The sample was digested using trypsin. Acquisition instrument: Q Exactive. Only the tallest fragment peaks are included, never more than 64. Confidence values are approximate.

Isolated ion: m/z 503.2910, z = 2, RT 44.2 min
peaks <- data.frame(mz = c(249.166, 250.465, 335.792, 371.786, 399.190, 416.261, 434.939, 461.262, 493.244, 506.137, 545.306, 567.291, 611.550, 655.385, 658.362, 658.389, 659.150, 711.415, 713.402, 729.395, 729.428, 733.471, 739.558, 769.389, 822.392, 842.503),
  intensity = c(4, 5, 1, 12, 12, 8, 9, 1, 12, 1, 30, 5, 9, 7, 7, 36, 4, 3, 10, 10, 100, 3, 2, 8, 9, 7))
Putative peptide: YIAELLQR, favoured, 80%
Observed mass: 1004.567 Da
Annotated peaks:
| m/z | ion |
|---|---|
| 416.261 | y3 |
| 658.389 | y5 |
| 711.415 | y6-H2O |
| 729.428 | y6 |
| 842.503 | y7 |